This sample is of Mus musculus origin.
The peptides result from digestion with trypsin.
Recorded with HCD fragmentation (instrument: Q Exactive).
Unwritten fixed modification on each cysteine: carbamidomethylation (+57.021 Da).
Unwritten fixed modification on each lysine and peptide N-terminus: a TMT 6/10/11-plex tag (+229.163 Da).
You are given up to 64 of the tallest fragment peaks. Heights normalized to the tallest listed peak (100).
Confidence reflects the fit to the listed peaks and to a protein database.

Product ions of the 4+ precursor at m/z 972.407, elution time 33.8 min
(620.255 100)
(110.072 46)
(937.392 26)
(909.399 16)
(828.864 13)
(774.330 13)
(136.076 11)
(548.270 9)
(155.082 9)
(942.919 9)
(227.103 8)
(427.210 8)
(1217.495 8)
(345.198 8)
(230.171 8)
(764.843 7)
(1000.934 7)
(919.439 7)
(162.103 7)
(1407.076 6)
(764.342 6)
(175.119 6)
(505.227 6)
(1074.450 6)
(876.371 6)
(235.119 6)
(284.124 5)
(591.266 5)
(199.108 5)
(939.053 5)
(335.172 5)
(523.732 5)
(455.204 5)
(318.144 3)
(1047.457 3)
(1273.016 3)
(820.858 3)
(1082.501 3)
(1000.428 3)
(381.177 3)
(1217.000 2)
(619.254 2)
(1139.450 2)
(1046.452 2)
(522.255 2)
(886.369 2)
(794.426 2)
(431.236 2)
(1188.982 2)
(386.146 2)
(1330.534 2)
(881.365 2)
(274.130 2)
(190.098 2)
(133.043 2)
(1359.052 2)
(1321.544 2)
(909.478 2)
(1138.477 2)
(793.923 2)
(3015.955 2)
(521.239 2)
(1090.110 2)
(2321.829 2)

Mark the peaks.
175.119 y1; 431.236 y4; 591.266 y5; 919.439 y9; 1082.501 y10; 764.342 y13 2+; 828.864 y14 2+; 886.369 y15 2+; 942.919 y16 2+; 1000.428 y17 2+; 1217.000 y21 2+; 1407.076 y25 2+; 345.198 b1; 505.227 b2; 620.255 b3; 774.330 b5; 937.392 b6; 1074.450 b7; 909.399 a6; 1046.452 a7; 155.082 int PG; 199.108 int PE-CO; 227.103 int PE; 235.119 int HP; 284.124 int GPE; 318.144 int PGY; 381.177 int PGPE; 455.204 int PGYH; 110.072 imm(H); 133.043 imm(C(cam)); 136.076 imm(Y); 230.171 intact tag; 764.843 y13 2+ isotope; 1047.457 a7 isotope

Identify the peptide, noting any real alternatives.
DCDPGYHPGPEGTCDDIDECREYGSAICGAQR
Match probability: 99%
Next best: none

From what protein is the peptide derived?
Latent-transforming growth factor beta-binding protein 4 (Ltbp4, Q8K4G1), residues 1032 to 1063.